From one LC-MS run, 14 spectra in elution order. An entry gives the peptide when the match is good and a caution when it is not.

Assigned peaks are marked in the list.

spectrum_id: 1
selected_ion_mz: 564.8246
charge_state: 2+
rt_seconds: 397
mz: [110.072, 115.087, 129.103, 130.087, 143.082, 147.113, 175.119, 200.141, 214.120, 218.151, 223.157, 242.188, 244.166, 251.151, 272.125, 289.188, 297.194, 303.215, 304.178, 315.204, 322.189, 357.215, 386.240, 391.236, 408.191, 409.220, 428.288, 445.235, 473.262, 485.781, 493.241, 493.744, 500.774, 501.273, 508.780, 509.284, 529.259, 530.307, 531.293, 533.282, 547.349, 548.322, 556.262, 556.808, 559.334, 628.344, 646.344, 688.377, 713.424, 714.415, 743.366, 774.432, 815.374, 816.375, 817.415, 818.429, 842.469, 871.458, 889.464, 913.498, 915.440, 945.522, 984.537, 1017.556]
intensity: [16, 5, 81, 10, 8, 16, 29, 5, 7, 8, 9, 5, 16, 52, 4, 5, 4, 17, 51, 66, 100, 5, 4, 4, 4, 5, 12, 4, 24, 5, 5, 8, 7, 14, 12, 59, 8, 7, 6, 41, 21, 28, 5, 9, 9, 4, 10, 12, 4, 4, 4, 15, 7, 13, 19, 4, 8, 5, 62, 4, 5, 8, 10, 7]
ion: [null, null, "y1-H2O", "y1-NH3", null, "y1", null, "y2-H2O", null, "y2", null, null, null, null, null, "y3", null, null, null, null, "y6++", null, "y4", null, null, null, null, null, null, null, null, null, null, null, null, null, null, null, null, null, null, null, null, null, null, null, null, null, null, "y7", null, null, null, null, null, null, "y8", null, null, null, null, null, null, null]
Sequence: GKTQAEKPAAK [50%]; KGTQAEKPAAK [10%]
These differ by one swap of neighbours.

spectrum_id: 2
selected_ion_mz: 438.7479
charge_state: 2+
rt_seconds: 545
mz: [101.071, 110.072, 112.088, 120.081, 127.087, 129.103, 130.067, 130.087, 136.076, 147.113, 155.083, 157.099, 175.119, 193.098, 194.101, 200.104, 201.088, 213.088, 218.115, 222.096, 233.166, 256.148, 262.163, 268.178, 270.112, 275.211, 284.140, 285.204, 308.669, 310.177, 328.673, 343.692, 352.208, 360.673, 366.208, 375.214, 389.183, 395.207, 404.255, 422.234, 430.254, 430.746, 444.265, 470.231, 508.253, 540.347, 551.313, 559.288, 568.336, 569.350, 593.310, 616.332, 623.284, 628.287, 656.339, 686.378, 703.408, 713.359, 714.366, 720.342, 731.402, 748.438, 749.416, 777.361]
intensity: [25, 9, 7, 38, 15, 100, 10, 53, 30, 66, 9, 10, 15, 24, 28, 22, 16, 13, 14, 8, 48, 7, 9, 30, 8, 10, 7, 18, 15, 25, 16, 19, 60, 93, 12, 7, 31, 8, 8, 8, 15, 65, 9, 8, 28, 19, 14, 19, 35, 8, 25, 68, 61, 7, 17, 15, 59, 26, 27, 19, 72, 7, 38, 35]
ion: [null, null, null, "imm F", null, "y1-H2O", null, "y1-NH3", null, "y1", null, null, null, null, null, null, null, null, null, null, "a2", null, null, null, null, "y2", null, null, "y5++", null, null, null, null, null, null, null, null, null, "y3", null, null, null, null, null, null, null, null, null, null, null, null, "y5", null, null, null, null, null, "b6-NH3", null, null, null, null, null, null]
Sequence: FIPDEKK [45%]
Likely also present: VGPDSM[+15.9949]VR, charge 2, m/z 438.72; its peaks: b2 at 157.099; y1 at 175.119; y4 at 508.253; y5 at 623.284; y6 at 720.342; y7 at 777.361

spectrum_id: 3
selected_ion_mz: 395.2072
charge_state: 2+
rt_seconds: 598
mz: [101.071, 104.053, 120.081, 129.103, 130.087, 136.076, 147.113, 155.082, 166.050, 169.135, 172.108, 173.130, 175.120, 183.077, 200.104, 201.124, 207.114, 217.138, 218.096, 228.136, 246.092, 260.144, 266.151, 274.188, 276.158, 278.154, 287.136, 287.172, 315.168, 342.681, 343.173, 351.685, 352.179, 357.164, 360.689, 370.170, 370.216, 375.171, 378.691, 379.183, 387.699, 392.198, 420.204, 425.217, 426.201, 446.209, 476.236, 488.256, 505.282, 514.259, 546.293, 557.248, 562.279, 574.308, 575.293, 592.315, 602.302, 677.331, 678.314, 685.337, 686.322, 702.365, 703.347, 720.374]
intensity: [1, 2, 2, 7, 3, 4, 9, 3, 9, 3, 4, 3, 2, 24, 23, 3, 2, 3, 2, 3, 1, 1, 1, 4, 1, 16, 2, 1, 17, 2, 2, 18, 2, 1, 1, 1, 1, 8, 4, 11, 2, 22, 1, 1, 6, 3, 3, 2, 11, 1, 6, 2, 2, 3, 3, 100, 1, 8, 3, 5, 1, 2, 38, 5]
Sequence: not identified

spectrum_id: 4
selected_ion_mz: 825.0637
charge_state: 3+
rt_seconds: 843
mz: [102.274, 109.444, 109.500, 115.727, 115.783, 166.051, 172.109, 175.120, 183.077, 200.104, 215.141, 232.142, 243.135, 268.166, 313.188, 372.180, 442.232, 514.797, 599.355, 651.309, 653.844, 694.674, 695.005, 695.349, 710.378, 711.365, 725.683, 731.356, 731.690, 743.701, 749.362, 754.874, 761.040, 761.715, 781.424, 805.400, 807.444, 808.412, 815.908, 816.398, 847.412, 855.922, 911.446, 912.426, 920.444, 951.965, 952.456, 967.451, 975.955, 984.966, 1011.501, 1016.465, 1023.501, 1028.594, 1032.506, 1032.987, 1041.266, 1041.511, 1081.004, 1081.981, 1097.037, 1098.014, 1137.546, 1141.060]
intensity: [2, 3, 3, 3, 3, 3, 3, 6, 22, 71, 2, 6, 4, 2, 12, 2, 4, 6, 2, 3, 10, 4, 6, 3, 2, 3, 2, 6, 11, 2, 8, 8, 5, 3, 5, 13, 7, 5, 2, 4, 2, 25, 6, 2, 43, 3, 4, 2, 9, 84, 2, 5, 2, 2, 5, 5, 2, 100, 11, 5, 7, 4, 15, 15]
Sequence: unassigned

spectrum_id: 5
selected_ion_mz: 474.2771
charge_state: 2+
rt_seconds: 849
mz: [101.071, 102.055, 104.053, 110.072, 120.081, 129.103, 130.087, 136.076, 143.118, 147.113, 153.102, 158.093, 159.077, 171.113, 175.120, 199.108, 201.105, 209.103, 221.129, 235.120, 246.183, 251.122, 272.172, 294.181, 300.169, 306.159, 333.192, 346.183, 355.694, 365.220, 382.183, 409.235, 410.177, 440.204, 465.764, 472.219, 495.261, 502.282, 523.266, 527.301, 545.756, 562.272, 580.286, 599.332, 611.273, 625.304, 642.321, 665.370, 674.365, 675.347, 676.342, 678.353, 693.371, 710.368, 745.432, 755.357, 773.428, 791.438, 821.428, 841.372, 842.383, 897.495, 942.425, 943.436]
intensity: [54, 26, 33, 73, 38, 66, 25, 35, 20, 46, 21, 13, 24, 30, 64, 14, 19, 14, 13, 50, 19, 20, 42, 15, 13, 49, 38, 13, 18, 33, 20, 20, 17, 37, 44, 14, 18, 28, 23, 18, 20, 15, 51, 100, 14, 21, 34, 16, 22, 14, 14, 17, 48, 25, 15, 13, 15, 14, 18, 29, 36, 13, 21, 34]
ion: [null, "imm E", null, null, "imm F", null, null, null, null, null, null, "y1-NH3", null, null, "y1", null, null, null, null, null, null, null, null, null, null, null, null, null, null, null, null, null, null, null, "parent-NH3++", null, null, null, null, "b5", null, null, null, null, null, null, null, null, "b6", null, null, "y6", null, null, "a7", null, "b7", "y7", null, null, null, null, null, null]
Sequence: RLAGEFVR [85%]
Monoisotopic mass: 946.5348 Da; Precursor error: +5.1 ppm
Likely also present: TGNHLGIQPHAFK, charge 3, m/z 473.92; its peaks: y1 at 147.113; b2 at 159.077; y2 at 294.181; y3 at 365.220; b4 at 410.177; b5 at 523.266; b6 at 580.286; y5 at 599.332; b7 at 693.371; b8 at 821.428; y8 at 897.495

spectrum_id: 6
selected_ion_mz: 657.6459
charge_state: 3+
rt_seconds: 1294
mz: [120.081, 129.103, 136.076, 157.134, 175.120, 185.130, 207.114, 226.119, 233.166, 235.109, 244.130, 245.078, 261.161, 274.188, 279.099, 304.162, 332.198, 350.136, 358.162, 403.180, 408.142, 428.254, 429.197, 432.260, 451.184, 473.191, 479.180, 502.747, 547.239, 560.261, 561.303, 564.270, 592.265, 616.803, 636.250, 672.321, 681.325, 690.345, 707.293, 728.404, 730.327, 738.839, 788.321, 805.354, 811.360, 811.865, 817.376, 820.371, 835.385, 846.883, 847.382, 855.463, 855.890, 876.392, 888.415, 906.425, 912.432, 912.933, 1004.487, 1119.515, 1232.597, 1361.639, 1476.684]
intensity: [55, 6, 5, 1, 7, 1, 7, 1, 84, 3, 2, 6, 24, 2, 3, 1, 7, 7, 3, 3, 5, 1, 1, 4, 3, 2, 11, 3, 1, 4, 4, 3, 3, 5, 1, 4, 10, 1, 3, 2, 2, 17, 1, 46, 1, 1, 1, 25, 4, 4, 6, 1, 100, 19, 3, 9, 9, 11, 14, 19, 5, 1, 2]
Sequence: no confident match

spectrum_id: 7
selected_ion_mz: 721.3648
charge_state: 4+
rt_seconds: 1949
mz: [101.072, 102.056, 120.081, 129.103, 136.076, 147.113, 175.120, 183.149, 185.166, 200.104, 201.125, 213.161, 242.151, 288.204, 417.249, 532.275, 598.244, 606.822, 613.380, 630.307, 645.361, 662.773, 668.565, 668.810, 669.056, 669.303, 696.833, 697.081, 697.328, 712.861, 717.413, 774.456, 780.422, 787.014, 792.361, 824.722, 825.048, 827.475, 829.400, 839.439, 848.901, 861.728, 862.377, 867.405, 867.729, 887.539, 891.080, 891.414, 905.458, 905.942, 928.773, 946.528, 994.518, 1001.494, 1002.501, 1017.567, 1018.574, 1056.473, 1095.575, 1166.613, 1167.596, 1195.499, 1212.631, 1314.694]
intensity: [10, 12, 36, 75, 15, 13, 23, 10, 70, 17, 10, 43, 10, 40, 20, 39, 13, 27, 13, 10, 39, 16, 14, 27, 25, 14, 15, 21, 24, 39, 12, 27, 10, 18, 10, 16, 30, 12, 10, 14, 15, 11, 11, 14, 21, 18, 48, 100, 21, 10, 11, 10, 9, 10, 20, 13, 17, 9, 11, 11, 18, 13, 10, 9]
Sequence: no confident match

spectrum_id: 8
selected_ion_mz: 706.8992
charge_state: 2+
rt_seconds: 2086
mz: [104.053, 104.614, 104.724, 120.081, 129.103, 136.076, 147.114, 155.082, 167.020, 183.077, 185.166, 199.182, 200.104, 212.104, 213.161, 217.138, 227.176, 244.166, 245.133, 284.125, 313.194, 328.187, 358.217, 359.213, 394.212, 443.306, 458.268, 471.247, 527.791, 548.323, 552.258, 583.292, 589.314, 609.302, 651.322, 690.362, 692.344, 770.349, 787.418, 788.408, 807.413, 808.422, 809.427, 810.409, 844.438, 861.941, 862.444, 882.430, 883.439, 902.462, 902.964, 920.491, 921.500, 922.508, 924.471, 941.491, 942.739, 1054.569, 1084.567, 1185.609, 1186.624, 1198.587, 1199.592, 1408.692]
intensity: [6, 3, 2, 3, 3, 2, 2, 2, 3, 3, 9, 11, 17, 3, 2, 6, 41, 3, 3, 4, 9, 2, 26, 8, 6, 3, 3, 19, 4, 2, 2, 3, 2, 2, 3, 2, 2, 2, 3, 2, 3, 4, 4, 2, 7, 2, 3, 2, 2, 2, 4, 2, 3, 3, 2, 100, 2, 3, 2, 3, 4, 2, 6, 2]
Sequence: unidentified
Part of the spectrum fits: LLMIPGPTMVPSR, charge 2, m/z 706.41; its peaks: b2 at 227.176; b3 at 358.217; y4 at 458.268; y5 at 589.314; y6 at 690.362; y7 at 787.418; y8 at 844.438; y9 at 941.491; y10 at 1054.569; y11 at 1185.609

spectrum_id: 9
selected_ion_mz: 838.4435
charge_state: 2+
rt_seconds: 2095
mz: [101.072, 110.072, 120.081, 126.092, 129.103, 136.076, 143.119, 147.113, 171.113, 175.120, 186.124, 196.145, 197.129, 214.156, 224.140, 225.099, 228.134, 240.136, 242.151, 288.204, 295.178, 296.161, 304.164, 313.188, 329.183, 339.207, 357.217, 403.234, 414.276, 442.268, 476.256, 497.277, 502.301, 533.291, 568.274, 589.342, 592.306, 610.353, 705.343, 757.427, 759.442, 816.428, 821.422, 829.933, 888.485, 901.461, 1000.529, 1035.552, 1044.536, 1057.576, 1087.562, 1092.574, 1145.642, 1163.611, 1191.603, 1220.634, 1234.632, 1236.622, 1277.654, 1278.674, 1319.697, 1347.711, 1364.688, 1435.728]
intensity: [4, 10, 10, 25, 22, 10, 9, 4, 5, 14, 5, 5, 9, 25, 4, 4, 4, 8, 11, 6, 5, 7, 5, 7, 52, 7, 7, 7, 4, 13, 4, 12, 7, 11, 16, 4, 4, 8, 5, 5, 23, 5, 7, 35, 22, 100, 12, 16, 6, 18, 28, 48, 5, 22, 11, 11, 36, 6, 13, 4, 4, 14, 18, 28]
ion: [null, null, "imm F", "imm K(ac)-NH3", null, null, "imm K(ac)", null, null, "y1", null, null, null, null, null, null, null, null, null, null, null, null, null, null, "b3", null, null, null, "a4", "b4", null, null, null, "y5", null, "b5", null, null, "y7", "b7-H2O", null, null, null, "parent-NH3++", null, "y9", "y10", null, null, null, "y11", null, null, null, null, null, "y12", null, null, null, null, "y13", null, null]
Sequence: TGK[+42.0106]IFSVPVGDAVMGR [80%]; [+42.0106]-TGKIFSVPVGDAVMGR [5%]
The site of the modification is ambiguous.
Likely also present: QIASNAGFEGSIVVER, charge 2, m/z 838.94; its peaks: b2 at 242.151; y2 at 304.164; b3 at 313.188; y3 at 403.234; y4 at 502.301; y7 at 759.442; y8 at 888.485; y9 at 1035.552; y10 at 1092.574; y11 at 1163.611; y12 at 1277.654; y13 at 1364.688; y14 at 1435.728

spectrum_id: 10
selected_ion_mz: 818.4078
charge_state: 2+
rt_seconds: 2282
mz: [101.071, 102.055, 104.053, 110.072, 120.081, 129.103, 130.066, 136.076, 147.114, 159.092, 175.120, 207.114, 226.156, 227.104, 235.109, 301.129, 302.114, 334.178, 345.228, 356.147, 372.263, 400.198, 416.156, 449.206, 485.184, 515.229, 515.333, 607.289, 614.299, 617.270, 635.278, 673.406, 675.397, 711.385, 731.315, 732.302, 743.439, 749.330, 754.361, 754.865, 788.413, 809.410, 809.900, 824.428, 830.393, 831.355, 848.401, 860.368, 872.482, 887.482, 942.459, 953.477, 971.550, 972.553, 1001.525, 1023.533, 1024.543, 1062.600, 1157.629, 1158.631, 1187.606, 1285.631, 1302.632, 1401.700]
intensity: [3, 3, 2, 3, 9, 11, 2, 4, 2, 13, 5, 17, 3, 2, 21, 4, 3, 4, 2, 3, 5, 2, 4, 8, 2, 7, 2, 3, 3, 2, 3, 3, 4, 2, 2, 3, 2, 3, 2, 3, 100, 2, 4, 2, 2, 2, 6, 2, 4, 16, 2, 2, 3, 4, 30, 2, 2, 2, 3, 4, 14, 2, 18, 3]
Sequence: unassigned

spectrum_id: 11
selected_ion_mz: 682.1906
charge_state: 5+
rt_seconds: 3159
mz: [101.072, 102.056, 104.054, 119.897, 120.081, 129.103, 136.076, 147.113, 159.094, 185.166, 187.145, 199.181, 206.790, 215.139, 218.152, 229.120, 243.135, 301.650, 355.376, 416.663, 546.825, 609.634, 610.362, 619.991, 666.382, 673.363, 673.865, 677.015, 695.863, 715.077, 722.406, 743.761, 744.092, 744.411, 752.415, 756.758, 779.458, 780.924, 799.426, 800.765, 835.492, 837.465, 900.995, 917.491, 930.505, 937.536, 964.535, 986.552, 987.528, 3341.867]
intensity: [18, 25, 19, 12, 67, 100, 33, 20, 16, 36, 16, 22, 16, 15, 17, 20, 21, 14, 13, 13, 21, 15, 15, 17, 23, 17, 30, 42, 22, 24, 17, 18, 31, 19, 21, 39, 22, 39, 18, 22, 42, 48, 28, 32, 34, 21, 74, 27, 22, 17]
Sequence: no confident match

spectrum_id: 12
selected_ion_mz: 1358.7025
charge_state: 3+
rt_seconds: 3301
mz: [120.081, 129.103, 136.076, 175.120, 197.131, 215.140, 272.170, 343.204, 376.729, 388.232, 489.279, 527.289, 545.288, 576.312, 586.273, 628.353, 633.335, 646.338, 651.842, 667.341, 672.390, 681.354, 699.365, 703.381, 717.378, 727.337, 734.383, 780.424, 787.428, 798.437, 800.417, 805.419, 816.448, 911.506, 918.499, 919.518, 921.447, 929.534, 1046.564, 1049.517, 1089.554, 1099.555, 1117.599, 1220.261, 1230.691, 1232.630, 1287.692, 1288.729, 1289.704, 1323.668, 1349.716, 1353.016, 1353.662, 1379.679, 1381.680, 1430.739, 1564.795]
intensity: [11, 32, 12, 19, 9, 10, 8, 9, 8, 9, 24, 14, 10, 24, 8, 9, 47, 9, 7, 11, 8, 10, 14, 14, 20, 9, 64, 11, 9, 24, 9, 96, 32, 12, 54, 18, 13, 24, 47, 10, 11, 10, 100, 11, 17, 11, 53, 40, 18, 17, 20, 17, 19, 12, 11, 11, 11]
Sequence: no confident match

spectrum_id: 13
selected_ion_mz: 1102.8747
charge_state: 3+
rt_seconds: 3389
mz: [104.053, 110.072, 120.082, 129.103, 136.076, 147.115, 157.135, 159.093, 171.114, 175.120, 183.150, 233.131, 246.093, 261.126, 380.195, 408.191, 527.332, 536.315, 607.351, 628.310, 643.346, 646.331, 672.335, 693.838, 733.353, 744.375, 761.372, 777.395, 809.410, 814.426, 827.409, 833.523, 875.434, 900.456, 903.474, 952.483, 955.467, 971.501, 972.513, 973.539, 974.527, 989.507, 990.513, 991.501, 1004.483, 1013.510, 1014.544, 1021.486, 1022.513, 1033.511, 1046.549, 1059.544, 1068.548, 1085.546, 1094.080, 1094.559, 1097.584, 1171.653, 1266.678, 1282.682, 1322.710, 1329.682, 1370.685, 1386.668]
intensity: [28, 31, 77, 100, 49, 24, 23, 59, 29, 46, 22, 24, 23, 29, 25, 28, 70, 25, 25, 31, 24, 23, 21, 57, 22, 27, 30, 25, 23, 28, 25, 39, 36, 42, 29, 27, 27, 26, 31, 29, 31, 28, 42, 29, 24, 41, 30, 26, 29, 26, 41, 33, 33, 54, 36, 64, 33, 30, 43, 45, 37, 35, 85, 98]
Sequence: unassigned

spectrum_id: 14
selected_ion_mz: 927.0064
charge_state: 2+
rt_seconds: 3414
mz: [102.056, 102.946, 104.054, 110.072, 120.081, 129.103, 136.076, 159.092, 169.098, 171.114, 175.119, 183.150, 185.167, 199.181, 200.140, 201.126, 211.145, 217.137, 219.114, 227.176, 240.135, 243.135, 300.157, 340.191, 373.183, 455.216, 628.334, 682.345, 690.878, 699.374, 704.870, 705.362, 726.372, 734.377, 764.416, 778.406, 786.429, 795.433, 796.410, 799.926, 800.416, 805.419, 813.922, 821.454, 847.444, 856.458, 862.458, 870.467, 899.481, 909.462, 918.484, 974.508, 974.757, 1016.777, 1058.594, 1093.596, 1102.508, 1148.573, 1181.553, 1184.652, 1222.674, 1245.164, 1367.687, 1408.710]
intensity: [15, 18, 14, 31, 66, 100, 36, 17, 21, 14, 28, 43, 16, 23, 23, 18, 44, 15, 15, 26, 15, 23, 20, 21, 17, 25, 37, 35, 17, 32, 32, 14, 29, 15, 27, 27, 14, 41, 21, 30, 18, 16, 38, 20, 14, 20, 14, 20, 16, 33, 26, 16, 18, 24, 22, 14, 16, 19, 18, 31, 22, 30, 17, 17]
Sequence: not identified

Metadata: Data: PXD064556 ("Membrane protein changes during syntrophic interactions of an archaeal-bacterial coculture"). The study's record names Nitratidesulfovibrio vulgaris str. Hildenborough and Methanococcus maripaludis S2. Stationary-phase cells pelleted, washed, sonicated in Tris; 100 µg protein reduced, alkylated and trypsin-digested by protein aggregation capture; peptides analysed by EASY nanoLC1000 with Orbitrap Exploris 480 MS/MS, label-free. Sample conditions: material: whole cells; medium: CCMA medium, anaerobic, 37 °C; time: stationary phase. Proteolysis: trypsin. MS2 spectra: HCD, acquired on Orbitrap Exploris 480.